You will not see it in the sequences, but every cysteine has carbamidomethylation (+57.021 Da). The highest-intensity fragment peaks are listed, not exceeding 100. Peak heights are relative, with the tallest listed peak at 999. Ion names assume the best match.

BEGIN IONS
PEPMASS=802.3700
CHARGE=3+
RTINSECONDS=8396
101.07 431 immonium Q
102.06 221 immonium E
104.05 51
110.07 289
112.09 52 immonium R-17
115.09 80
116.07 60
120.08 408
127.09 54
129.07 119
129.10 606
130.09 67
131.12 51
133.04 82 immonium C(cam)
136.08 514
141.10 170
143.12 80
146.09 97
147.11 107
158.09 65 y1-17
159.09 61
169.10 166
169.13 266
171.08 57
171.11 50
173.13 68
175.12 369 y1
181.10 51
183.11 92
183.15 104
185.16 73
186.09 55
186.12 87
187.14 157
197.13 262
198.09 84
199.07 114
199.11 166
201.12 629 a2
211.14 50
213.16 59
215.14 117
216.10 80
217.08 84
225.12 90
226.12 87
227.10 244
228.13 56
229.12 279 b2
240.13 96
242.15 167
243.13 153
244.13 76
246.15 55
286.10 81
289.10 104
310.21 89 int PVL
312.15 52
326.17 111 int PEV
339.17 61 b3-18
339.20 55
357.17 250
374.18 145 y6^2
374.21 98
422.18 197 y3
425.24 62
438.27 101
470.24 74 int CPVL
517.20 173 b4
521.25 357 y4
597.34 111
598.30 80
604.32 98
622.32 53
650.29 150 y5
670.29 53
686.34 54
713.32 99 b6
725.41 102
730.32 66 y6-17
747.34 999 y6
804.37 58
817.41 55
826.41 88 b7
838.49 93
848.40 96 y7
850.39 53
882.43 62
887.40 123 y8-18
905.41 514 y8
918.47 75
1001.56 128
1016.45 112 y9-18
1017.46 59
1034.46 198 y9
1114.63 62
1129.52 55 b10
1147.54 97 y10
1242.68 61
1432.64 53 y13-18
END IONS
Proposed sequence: DLQCPVLQ[Deamidated]SSELEGTPEVSCR, 98%
Modified residues: deamidation on Q8; Calculated mass: 2404.0886 Da; Intensity explained: 42%; Cleavages seen: 14 of 20; Source protein: Ribonuclease P protein subunit p40 (RPP40, O75818); Position in protein: 216-236; Protein's organism: Homo sapiens; Neutral mass: 2404.088 Da; Stretches of unproven order: D1-L2, Q3-C4, P5-V6, Q8-S10, S19-C20

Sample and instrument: The sample is from Homo sapiens. Recorded for this sample: material: peripheral blood mononuclear cells; treatment: inflammatory stimulation; extract: nuclear proteins; method: Q Exactive LC-MS/MS. Enzyme: trypsin. MS/MS fragmentation: HCD.